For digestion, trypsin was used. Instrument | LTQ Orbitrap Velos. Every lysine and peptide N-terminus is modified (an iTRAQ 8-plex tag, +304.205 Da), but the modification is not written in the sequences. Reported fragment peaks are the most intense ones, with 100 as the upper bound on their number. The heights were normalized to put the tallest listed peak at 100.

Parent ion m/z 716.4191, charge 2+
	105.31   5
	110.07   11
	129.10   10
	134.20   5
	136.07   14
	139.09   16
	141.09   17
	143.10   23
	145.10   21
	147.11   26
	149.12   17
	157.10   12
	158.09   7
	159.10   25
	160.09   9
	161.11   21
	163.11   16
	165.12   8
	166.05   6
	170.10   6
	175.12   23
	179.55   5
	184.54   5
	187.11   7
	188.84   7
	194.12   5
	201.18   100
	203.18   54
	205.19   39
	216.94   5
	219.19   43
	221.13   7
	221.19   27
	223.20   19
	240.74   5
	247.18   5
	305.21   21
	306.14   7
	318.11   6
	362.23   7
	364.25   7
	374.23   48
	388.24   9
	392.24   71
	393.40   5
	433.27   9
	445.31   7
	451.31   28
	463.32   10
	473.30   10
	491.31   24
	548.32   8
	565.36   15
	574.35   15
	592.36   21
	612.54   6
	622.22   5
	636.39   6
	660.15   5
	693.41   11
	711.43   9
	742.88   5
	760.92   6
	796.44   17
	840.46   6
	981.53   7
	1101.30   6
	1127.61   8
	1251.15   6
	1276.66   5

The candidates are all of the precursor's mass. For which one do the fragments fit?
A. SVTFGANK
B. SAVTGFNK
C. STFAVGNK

SVTFGANK, labeled A. Matched fragment ions of the b and y series: 9 for A, 4 for B and 4 for C.

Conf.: 99%
Assigned peaks: {"305.21": "whole tag", "306.14": "internal TFG", "364.25": "a1", "392.24": "b1", "451.31": "y1", "463.32": "a2", "473.30": "b2-H2O", "491.31": "b2", "548.32": "y2-NH3", "565.36": "y2", "574.35": "b3-H2O", "592.36": "b3", "636.39": "y3", "693.41": "y4", "796.44": "b5", "840.46": "y5", "981.53": "b7"}